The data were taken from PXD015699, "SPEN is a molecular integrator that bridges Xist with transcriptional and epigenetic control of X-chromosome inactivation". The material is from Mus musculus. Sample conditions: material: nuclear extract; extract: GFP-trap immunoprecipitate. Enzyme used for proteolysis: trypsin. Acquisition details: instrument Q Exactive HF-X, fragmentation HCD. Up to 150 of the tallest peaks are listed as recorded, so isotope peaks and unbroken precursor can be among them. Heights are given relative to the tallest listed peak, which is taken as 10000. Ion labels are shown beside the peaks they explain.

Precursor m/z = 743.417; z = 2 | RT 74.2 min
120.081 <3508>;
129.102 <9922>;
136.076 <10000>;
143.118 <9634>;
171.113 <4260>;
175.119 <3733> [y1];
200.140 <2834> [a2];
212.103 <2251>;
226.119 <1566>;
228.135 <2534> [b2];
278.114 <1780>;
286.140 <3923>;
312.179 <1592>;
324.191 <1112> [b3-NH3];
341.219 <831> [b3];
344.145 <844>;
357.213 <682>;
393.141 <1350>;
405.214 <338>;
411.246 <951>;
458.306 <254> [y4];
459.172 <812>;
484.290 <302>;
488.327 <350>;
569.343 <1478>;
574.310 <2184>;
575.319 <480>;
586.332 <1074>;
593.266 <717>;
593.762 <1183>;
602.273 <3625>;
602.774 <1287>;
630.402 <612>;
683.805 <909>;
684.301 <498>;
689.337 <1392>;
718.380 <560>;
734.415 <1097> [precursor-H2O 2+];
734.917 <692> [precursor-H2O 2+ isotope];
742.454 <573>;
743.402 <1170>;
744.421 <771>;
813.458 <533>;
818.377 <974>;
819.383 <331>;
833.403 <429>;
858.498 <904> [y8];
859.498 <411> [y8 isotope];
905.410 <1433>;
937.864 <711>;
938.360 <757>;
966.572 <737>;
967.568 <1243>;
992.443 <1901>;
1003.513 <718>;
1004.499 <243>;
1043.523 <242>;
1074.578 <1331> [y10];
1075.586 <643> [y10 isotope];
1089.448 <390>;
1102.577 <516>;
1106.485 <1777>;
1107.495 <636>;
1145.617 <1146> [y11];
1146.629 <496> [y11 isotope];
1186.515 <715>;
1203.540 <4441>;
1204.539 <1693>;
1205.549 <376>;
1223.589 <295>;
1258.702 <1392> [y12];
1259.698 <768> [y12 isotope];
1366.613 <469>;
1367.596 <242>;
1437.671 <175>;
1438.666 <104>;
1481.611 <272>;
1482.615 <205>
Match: QVLASEEVTALLGR
Est. probability: 0.99
Close rivals: -
Modified residues: none
Formula: C64H112N18O22
Bonds covered: 6 of 13
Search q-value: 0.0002
Species: Mus musculus
Order not fixed by the main ion series: Q1-V2, S5-E6, E7-A10, L11-G13
Probable co-eluting peptide: GLDVEDVKFVINYDYPNSSEDYVHR (4+, m/z 744.10): 171.11 b2 | 286.14 b3 | 312.18 y2 | 411.25 y3 | 574.31 y4 | 689.34 y5 | 818.38 y6 | 905.41 y7 | 992.44 y8 | 1003.51 b9 | 1102.58 b10 | 1106.49 y9 | 1203.54 y10 | 1366.61 y11